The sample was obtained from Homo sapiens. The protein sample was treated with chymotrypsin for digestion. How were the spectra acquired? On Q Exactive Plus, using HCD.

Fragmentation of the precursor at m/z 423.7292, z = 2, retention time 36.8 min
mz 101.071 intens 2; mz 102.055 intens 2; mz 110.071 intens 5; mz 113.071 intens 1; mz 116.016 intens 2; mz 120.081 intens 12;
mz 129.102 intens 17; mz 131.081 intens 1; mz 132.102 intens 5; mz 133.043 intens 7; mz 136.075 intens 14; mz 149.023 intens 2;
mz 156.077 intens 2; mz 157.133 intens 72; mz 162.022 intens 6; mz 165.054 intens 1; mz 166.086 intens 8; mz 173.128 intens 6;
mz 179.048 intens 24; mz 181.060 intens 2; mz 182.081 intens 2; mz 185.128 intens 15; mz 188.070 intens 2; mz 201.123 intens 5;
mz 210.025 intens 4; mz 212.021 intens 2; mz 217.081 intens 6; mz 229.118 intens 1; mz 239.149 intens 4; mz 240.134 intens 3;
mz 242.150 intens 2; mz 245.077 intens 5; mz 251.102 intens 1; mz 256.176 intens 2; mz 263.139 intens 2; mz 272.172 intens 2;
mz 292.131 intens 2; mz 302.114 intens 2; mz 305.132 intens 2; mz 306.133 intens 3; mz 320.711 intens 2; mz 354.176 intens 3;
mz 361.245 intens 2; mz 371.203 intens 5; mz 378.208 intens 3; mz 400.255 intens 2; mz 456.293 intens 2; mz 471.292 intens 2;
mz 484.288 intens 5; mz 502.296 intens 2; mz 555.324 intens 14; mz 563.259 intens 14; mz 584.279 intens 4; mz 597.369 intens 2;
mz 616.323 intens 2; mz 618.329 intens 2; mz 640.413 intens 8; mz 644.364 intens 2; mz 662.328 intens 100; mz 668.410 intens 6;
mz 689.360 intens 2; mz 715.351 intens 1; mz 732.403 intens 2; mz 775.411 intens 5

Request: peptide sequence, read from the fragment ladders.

The 2+ precursor at m/z 423.7292 corresponds to a neutral mass of 845.444 Da.

y series from the C-terminal end, starting value H2O + H+ (19.018):
y1 179.048: +160.030 = C(+57.02)
y2 292.131: +113.083 = L/I
y4 563.259: +271.128 = a gap that fits D + R (order open)
y5 662.328: +99.069 = V
y6 775.411: +113.083 = L/I
Going from the last y ion to the whole peptide (MH+): 71.04 = A

b series, read from the N-terminus, beginning at a proton (1.007):
b2 185.128: +184.121 = a gap that fits A + L/I (order open)
b? 555.324: +370.196 = unidentified residues
b? 668.410: +113.086 = L/I
Subtract the last b ion from the whole peptide (MH+, less water): 160.03 = C(+57.02)

These singly charged ions give only part of the sequence: ALV[271.128]LC(+57.02). L = Leu or Ile.

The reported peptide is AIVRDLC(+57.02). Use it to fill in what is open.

271.128 = RD (calculated 271.128)
The peptide's calculated mass is 845.443 Da.

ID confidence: 0.99
Ion assignments:
133.043,imm C(cam)
157.133,a(2)
179.048,y(1)
185.128,b(2)
201.123,int(DL-28)
229.118,int(DL)
256.176,int(VR)
292.131,y(2)
371.203,int(VRD)
484.288,int(IVRD)
555.324,b(5)
563.259,y(4)
640.413,a(6)
662.328,y(5)
668.410,b(6)
775.411,y(6)